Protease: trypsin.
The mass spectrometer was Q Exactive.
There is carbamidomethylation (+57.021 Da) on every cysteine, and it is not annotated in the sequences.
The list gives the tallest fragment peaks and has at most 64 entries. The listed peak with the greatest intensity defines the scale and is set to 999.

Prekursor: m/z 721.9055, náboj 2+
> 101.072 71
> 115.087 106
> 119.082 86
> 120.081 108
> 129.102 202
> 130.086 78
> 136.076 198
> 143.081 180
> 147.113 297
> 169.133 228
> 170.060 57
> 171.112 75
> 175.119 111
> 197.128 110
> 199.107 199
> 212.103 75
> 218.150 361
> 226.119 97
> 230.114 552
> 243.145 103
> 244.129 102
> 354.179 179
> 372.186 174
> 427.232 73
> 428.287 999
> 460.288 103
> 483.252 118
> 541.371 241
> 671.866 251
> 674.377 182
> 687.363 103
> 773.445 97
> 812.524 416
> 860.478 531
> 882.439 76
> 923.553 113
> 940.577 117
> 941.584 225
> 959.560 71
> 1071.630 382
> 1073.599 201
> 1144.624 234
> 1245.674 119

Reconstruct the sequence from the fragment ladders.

The precursor has m/z 721.9055 and charge 2+, which gives a neutral mass of 1441.796 Da.

y ladder (C-terminus first), start = water + proton (19.018):
y1 147.113: +128.095 = K
y2 218.150: +71.037 = A
y4 428.287: +210.137 = possibly L/I + P
y5 541.371: +113.084 = L/I
y? 812.524: +271.153 = a stretch that the mass alone does not identify
y? 940.577: +128.053 = Q
y? 1071.630: +131.053 = M
From the last y ion to the intact peptide (MH+): 371.17 = a stretch that the mass alone does not identify

The b series goes from the N-terminus, and its starting value is a proton (1.007):
b2 143.081: +142.074 = a gap consistent with A + A
b3 244.129: +101.048 = T
b4 372.186: +128.057 = Q

From these steps alone: [142.074]TQMQ[271.153]L[210.137]AK. Read L as L or I.

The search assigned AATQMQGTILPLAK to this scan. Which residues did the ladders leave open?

AA accounts for the 142.074 gap (calc. 142.074).
GTI accounts for the 271.153 gap (calc. 271.153).
PL accounts for the 210.137 gap (calc. 210.137).
The whole peptide comes to 1441.796 Da, against 1441.796 measured.

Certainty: 99%
Labelled peaks: 428.287 y4 | 230.114 internal TQ | 812.524 y8 | 1071.630 y10 | 218.150 y2 | 147.113 y1 | 541.371 y5 | 129.102 y1-18 | 143.081 b2 | 354.179 b4-18 | 372.186 b4 | 940.577 y9 | 923.553 y9-17 | 115.087 a2 | 244.129 b3 | 226.119 b3-18 | 130.086 y1-17 | 212.103 internal TQ-18 | 101.072 Q immonium